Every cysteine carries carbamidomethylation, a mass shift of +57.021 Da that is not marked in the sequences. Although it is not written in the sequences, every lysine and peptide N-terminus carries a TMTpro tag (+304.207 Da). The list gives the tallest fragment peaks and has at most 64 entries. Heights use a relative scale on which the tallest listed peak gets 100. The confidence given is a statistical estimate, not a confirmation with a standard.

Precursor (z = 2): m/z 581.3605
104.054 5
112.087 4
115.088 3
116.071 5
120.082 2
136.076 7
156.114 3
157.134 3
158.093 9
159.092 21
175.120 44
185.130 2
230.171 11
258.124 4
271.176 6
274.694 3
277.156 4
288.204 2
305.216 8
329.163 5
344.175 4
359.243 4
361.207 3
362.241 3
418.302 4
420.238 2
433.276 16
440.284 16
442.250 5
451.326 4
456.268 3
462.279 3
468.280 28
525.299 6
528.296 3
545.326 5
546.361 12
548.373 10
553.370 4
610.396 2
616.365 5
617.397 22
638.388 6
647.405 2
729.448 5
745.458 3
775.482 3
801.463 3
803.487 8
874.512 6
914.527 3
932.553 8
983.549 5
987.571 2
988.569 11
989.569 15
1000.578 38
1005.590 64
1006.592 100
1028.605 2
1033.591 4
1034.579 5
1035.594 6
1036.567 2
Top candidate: QIAWALR
ID confidence: confident
Elemental formula: C48[13C]7H89N13[15N]2O12; Cleavages seen: 6 of 6; Taxon: Mus musculus; Neutral mass: 1160.706 Da
Explained peaks:
104.054 5 ?
112.087 4 Imm-R-NH3
115.088 3 ?
116.071 5 ?
120.082 2 ?
136.076 7 ?
156.114 3 ?
157.134 3 ?
158.093 9 y1-NH3
159.092 21 Imm-W
175.120 44 y1
185.130 2 ?
230.171 11 ?
258.124 4 ?
271.176 6 y2-NH3
274.694 3 ?
277.156 4 ?
288.204 2 y2
305.216 8 tag ion
329.163 5 int AWA
344.175 4 ?
359.243 4 y3
361.207 3 ?
362.241 3 ?
418.302 4 ?
420.238 2 ?
433.276 16 b1
440.284 16 ?
442.250 5 int IAWA
451.326 4 ?
456.268 3 ?
462.279 3 ?
468.280 28 ?
525.299 6 ?
528.296 3 y4-NH3
545.326 5 y4
546.361 12 b2
548.373 10 ?
553.370 4 ?
610.396 2 ?
616.365 5 y5
617.397 22 b3
638.388 6 ?
647.405 2 ?
729.448 5 y6
745.458 3 ?
775.482 3 a4
801.463 3 ?
803.487 8 b4
874.512 6 b5
914.527 3 ?
932.553 8 ?
983.549 5 ?
987.571 2 ?
988.569 11 ?
989.569 15 ?
1000.578 38 ?
1005.590 64 ?
1006.592 100 ?
1028.605 2 ?
1033.591 4 ?
1034.579 5 ?
1035.594 6 ?
1036.567 2 ?

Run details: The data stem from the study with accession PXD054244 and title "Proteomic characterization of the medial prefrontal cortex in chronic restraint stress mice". Material from Mus musculus was analysed. Proteins were proteolysed with trypsin. Instrument | Orbitrap Fusion Lumos.